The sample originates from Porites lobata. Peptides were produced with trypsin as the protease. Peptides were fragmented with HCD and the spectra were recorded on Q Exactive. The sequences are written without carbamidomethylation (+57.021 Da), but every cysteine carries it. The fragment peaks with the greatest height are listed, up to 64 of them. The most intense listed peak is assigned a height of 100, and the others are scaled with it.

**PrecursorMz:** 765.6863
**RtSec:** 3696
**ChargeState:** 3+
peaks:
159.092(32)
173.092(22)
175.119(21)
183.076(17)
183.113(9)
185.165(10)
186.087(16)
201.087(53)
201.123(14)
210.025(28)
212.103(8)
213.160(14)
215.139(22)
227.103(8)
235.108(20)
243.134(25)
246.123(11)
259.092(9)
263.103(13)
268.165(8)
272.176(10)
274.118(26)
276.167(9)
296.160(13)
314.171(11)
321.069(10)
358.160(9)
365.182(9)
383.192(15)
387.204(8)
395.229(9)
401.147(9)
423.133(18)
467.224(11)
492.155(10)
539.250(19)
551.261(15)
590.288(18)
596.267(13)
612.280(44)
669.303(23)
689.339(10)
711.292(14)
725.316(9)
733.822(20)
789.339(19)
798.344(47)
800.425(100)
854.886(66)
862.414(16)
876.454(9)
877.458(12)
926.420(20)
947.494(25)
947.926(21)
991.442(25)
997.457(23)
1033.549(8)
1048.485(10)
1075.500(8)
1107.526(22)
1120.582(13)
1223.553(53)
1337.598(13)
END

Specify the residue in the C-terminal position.
Arginine (R).

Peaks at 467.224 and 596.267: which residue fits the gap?
The residue matching the gap of 129.043 is glutamate (E), residue mass 129.043.

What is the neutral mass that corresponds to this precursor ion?
2294.037 Da. Working: subtract the proton mass 1.00728 from the m/z, then multiply by 3.

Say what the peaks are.
- y1, 175.119
- y3, 467.224
- y4, 596.267
- y5, 711.292
- y7, 926.420
- y8, 997.457
- y10, 1223.553
- y10 2+, 612.280
- y11, 1337.598
- y11 2+, 669.303
- y12 2+, 733.822
- y13 2+, 798.344
- y14 2+, 854.886
- y15 2+, 947.926
- y16 2+, 991.442
- b2, 201.087
- b3, 314.171
- y12-NH3 2+, 725.316
- y13-H2O 2+, 789.339
- b2-H2O, 183.076
- b3-H2O, 296.160
- b4-H2O, 383.192
- a2, 173.092
- internal LS-H2O, 183.113
- internal LS, 201.123
- internal NP, 212.103
- internal LE-CO, 215.139
- internal PE, 227.103
- internal LE, 243.134
- internal SW-CO, 246.123
- internal EE, 259.092
- internal SW, 274.118
- internal LSW, 387.204
- imm W, 159.092

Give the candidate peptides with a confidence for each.
EALSWLEENPEASKDEYER
Confidence: 99%

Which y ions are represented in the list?
y1, y3, y4, y5, y7, y8, y10, y11, y12, y13, y14, y15 and y16.

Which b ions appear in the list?
b2 and b3.

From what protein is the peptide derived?
Heat shock protein 70 (PLOB_00027169, A0ABN8NR40), residues 576 to 594.